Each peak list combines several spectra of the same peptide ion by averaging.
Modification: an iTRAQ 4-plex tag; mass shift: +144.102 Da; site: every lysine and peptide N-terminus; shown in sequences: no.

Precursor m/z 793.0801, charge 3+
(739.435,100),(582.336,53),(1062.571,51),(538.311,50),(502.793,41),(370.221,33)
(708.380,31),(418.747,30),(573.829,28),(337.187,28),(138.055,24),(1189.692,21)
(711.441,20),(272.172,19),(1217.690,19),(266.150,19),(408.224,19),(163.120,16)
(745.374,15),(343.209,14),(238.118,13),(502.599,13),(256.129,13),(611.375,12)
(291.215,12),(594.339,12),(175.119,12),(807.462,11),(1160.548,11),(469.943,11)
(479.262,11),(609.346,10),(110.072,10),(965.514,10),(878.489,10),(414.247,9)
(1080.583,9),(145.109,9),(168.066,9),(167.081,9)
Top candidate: RAPAAQPPAAAAPSAVGS[+79.9663]PAAAPR
Posterior probability: 99%
Modifications: phosphorylation on S18; Share of listed intensity explained: 82%; Protein: Coiled-coil-helix-coiled-coil-helix domain-containing protein 2 (Chchd2, Q9D1L0); Organism: Mus musculus; Order not shown by the fragments: R1-A5, P8-A9, P13-S18, P19-A20
Assigned peaks:
145.109 whole tag
175.119 y1+
238.118 int APS-H2O
256.129 int APS
266.150 int PPA
272.172 y2+
337.187 int PPAA
343.209 y3+
370.221 b6++
408.224 int PPAAA
414.247 y4+
418.747 b7++
479.262 int PPAAAA
502.793 b9++
538.311 b10++
573.829 b11++
582.336 y6+
609.346 b12++
611.375 b5+
708.380 y8-H3PO4+
711.441 a6+
739.435 b6+
878.489 y10-H3PO4+
965.514 y11-H3PO4+
1062.571 y12-H3PO4+
1160.548 y12+
1189.692 a12+
1217.690 b12+

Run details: Sampled organism(s): Mus musculus. Fragment ions were generated by HCD.